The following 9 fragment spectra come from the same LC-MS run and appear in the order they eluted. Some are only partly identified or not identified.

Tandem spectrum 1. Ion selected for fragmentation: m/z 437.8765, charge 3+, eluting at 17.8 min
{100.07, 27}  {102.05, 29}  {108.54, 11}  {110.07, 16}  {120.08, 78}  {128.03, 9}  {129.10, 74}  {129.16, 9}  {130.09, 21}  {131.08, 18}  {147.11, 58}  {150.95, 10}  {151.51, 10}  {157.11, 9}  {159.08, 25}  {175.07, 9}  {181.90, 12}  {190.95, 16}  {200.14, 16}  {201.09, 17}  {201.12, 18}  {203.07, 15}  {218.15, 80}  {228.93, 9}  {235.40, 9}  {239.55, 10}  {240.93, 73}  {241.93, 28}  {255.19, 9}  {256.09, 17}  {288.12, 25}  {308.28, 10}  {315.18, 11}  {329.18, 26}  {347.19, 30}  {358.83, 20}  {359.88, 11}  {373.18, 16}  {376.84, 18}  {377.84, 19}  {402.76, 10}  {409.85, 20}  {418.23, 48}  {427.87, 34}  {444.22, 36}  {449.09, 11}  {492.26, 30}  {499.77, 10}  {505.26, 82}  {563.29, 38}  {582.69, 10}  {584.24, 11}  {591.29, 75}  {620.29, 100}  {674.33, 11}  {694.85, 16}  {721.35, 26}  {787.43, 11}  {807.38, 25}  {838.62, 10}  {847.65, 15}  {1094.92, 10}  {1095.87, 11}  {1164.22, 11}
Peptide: ASREFTDSAEAK
Chance of being right: 99%
Other candidates: none found
Ion assignments:
| m/z | ion |
|---|---|
| 620.29 | y6 |
| 505.26 | y5 |
| 218.15 | y2 |
| 120.08 | imm(F) |
| 591.29 | b5 |
| 129.10 | y1-H2O |
| 147.11 | y1 |
| 418.23 | y4 |
| 444.22 | b4 |
| 347.19 | y3 |
| 102.05 | imm(E) |
| 329.18 | y3-H2O |
| 721.35 | y7 |
| 288.12 | internal-SAE |
| 159.08 | b2 |
| 807.38 | b7 |
| 130.09 | y1-NH3 |
| 131.08 | a2 |
| 201.12 | y2-NH3 |
| 201.09 | internal-AE |
| 200.14 | y2-H2O |
| 373.18 | internal-SRE |
| 203.07 | internal-DS |
| 315.18 | b3 |
| 674.33 | b6-H2O |
| 175.07 | internal-DS-CO |

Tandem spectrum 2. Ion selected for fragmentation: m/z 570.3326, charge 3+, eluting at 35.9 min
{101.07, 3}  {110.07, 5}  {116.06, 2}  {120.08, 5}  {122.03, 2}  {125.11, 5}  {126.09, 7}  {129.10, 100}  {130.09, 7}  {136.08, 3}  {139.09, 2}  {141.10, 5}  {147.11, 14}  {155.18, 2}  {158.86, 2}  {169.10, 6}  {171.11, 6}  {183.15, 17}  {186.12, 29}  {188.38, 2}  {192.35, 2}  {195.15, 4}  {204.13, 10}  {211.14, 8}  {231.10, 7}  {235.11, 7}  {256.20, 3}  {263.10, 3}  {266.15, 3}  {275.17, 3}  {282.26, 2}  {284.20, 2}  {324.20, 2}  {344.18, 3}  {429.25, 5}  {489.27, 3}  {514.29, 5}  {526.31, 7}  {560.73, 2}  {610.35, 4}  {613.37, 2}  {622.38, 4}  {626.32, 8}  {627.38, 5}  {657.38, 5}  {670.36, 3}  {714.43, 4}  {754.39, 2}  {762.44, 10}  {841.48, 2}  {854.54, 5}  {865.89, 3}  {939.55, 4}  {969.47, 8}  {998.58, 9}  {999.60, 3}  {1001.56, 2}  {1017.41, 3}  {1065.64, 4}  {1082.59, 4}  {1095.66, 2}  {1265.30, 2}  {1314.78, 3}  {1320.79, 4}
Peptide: GKPLAFRVGLSGPPGAGK
Chance of being right: 90%
Other candidates: none found
Ion assignments:
| m/z | ion |
|---|---|
| 129.10 | y1-H2O |
| 186.12 | b2 |
| 147.11 | y1 |
| 762.44 | y16²⁺ |
| 204.13 | y2 |
| 526.31 | y6 |
| 130.09 | y1-NH3 |
| 169.10 | b2-NH3 |
| 120.08 | imm(F) |
| 657.38 | y14²⁺ |
| 429.25 | y5 |
| 670.36 | y8 |
| 275.17 | y3 |
| 266.15 | b3-NH3 |

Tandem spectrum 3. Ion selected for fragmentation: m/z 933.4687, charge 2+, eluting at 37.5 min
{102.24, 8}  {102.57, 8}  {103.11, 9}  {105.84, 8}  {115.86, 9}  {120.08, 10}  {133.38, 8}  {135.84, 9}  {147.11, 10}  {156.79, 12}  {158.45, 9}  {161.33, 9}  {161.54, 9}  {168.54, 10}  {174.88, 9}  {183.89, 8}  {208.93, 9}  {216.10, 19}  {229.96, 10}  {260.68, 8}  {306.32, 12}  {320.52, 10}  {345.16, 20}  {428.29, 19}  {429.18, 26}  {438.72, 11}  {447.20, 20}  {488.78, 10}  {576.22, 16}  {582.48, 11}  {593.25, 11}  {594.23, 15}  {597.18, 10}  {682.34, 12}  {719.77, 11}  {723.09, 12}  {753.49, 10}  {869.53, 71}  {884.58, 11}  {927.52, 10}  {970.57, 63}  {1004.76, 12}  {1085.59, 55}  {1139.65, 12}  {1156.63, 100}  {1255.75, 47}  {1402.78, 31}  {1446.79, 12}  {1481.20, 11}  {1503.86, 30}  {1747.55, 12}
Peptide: QSFTM[Oxidation]VADTPENLRLK
Chance of being right: 90%
Other candidates: none found
Ion assignments:
| m/z | ion |
|---|---|
| 1156.63 | y10 |
| 869.53 | y7 |
| 970.57 | y8 |
| 1085.59 | y9 |
| 447.20 | b4-NH3 |
| 345.16 | b3-H2O |
| 216.10 | b2 |
| 594.23 | b5-NH3 |
| 593.25 | b5-H2O |
| 147.11 | y1 |
| 120.08 | imm(F) |

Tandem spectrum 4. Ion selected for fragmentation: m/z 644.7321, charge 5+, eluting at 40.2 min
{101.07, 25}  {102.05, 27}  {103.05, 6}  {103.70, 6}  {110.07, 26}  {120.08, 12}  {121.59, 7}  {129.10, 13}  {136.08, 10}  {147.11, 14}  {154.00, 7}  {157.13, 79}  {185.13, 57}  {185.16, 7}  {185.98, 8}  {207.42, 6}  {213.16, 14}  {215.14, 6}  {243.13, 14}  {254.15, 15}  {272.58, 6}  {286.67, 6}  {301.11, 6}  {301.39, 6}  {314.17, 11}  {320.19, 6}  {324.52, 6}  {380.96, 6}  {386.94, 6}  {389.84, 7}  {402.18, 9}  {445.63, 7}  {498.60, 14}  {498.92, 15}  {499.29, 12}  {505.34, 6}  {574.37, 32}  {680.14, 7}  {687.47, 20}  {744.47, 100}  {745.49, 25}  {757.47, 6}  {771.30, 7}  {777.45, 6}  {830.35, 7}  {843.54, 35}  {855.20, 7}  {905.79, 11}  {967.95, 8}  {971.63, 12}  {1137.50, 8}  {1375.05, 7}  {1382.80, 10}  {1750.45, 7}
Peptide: LAIEAGFHHIDSAHVYNNEEQVGLAIRSK isolated at M+1
Chance of being right: 55%
Other candidates: none found
Ion assignments:
| m/z | ion |
|---|---|
| 744.47 | y7 |
| 157.13 | a2 |
| 185.13 | b2 |
| 843.54 | y8 |
| 574.37 | y5 |
| 102.05 | imm(E) |
| 110.07 | imm(H) |
| 101.07 | imm(Q) |
| 243.13 | internal-IE |
| 147.11 | y1 |
| 129.10 | y1-H2O |
| 120.08 | imm(F) |
| 314.17 | internal-AIE |
| 136.08 | imm(Y) |
| 215.14 | internal-IE-CO |

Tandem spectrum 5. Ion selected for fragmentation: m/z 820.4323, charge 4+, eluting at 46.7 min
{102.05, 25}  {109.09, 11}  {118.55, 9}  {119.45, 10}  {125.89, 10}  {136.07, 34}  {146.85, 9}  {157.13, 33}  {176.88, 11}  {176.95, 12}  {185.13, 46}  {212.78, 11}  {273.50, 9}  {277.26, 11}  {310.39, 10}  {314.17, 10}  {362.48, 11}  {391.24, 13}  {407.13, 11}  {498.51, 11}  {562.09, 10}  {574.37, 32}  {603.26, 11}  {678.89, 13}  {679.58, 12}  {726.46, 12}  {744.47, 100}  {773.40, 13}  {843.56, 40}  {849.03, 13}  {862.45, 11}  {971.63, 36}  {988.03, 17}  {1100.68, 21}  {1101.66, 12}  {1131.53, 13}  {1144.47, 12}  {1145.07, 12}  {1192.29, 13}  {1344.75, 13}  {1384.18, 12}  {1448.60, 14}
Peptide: LAIEAGFRHIDSAYLYNNEEQVGLAIRSK isolated at M+1
Chance of being right: 55%
Other candidates: none found
Ion assignments:
| m/z | ion |
|---|---|
| 744.47 | y7 |
| 185.13 | b2 |
| 136.07 | imm(Y) |
| 157.13 | a2 |
| 574.37 | y5 |
| 102.05 | imm(E) |
| 726.46 | y7-H2O |
| 1145.07 | b20-H2O²⁺ |
| 314.17 | internal-AIE |

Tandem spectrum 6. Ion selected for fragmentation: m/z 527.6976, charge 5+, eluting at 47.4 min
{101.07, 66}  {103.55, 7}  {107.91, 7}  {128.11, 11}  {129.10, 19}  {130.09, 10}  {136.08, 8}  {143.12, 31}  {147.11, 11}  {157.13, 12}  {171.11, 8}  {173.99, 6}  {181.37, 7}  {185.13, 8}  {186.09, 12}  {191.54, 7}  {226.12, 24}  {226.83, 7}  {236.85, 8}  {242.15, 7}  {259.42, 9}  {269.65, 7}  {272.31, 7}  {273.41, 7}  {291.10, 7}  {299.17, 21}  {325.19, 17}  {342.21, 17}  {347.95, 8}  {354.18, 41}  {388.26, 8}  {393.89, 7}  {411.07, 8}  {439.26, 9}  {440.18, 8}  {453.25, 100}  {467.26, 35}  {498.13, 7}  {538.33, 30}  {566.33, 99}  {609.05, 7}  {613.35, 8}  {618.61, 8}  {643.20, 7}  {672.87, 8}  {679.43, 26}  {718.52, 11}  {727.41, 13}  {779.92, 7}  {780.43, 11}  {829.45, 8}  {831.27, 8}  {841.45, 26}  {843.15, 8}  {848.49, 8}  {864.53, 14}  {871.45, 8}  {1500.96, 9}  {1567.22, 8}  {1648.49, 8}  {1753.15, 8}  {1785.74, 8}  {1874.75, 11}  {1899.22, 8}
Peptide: VPQQILQGLVDVRIPHNNFYRK
Chance of being right: 90%
Other candidates: none found
Ion assignments:
| m/z | ion |
|---|---|
| 453.25 | b4 |
| 566.33 | b5 |
| 101.07 | imm(Q) |
| 354.18 | internal-PQQ |
| 467.26 | internal-PQQI |
| 538.33 | a5 |
| 299.17 | internal-LQG |
| 129.10 | y1-H2O |
| 325.19 | b3 |
| 780.43 | y12²⁺ iso1 |
| 147.11 | y1 |
| 130.09 | y1-NH3 |
| 136.08 | imm(Y) |
| 613.35 | y4 |
| 829.45 | y13²⁺ |
| 672.87 | y10²⁺ |
| 779.92 | y12²⁺ |

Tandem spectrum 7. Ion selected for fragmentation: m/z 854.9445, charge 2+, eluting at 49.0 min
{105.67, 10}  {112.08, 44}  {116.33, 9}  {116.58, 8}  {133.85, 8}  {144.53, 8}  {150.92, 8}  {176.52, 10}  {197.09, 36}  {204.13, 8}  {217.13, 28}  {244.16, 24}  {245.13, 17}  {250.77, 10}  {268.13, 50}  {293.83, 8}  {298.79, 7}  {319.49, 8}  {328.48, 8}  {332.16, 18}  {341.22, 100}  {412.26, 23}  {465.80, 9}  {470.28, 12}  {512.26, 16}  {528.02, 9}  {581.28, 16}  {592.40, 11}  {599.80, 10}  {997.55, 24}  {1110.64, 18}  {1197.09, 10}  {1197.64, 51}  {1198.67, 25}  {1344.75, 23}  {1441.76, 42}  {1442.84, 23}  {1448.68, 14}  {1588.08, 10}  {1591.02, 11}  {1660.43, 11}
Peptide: [Acetyl]-PGAPFSIEEVEVAPPK
Chance of being right: 90%
Other candidates: none found
Ion assignments:
| m/z | ion |
|---|---|
| 341.22 | y3 |
| 1197.64 | y11 |
| 268.13 | b3 |
| 112.08 | a1 |
| 1441.76 | y13 |
| 197.09 | b2 |
| 217.13 | internal-PF-CO |
| 244.16 | y2 |
| 412.26 | y4 |
| 332.16 | internal-PFS |
| 245.13 | internal-PF |
| 581.28 | b6-H2O |
| 512.26 | b5 |

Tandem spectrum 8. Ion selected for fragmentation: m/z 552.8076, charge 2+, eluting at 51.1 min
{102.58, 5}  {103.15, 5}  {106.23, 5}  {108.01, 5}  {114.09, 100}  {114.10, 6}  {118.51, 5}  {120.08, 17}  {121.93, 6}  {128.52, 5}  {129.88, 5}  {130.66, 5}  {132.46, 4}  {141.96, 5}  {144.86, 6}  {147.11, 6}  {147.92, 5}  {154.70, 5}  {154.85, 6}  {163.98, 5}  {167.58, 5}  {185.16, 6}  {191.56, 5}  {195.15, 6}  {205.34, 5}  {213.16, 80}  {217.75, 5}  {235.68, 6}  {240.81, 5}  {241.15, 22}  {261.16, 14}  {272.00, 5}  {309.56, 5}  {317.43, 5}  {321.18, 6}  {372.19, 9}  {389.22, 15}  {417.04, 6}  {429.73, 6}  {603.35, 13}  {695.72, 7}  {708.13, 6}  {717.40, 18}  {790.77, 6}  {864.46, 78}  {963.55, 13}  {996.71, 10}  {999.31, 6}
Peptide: [Acetyl]-VVFNTLQGGK
Chance of being right: 99%
Other candidates: none found
Ion assignments:
| m/z | ion |
|---|---|
| 114.09 | a1 |
| 213.16 | a2 |
| 864.46 | y8 |
| 241.15 | b2 |
| 717.40 | y7 |
| 120.08 | imm(F) |
| 389.22 | y4 |
| 261.16 | y3 |
| 603.35 | y6 |
| 372.19 | y4-NH3 |
| 147.11 | y1 |

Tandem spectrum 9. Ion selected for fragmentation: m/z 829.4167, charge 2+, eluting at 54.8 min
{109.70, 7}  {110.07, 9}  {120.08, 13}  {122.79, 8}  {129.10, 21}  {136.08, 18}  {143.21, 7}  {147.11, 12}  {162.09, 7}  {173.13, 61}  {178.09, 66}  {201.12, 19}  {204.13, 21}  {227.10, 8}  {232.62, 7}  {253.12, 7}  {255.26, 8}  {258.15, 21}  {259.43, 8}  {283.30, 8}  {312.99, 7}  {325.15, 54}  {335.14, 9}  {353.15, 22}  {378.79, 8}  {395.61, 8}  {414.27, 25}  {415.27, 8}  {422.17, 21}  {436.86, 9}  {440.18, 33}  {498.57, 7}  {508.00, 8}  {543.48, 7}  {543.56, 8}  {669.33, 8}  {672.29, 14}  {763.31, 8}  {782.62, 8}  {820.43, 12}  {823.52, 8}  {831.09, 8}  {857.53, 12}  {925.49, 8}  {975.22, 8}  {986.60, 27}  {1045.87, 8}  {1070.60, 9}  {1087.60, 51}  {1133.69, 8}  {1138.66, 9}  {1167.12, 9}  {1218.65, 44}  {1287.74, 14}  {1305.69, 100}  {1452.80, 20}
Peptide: [Acetyl]-YFSMTEVDRLGIGK
Chance of being right: 90%
Other candidates: none found
Ion assignments:
| m/z | ion |
|---|---|
| 1305.69 | y12 |
| 178.09 | a1 |
| 325.15 | a2 |
| 1087.60 | y10 |
| 1218.65 | y11 |
| 440.18 | b3 |
| 353.15 | b2 |
| 204.13 | y2 |
| 129.10 | y1-H2O |
| 422.17 | b3-H2O |
| 136.08 | imm(Y) |
| 120.08 | imm(F) |
| 147.11 | y1 |
| 857.53 | y8 |
| 1070.60 | y10-NH3 |
| 335.14 | b2-H2O |

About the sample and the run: Material from Homo sapiens was analysed. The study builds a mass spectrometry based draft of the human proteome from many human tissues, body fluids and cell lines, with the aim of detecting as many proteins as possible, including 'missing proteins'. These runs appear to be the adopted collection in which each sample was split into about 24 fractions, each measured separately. Digestion of the proteins employed trypsin. For these spectra the fragmentation method was HCD.